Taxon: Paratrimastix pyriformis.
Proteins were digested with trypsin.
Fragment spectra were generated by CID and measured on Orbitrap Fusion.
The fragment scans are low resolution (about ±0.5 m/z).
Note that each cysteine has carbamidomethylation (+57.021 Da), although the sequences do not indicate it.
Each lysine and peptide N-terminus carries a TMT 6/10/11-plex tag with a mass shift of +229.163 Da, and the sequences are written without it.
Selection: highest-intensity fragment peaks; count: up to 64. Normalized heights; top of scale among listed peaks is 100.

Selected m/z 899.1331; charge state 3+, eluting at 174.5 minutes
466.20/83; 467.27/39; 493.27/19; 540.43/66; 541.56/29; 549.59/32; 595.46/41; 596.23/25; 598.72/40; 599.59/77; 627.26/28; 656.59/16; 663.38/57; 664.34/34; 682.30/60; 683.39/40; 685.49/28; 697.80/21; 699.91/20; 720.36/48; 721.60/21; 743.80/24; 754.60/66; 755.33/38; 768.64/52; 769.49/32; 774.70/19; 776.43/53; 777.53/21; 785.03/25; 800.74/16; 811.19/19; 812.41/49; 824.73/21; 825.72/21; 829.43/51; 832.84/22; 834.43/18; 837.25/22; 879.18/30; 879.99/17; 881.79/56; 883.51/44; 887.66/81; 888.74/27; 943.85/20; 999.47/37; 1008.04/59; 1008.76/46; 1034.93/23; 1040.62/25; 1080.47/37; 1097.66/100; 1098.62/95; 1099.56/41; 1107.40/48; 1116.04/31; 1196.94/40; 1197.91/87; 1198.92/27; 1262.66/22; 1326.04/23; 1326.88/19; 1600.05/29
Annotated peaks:
| m/z | ion |
|---|---|
| 466.20 | y3 +YQR |
| 595.46 | y4 +E |
| 682.30 | y5 +S |
| 811.19 | y6 +E |
| 1040.62 | y8 +TQ |
| 768.64 | b5 |
| 883.51 | b6 +D |
| 1326.04 | b10 |
| 663.38 | b10²⁺ |
| 743.80 | b11²⁺ +C |
| 879.18 | b14²⁺ +IGT |
| 1008.04 | b16²⁺ +QE |
| 1116.04 | b18²⁺ +SE |
| 549.59 | y9²⁺ or b8²⁺ |
| 1097.66 | y9 or b8 |
| 1196.94 | b9 or b19²⁺ |
| 769.49 | b5 M+1 |
| 1326.88 | b10 M+1 |
Rank 1: AIQLLDTLVECIGTQESEYQR - 99%
Calculated mass: 2694.3737 Da; Precursor error: +1.4 ppm; Intensity explained: 31%; Taxon: Paratrimastix pyriformis; Measured neutral mass: 2694.377 Da; Peptide ends: one end was not made by the enzyme; Order taken from the database: A1-L5, T7-E10, I12-G13, Y19-R21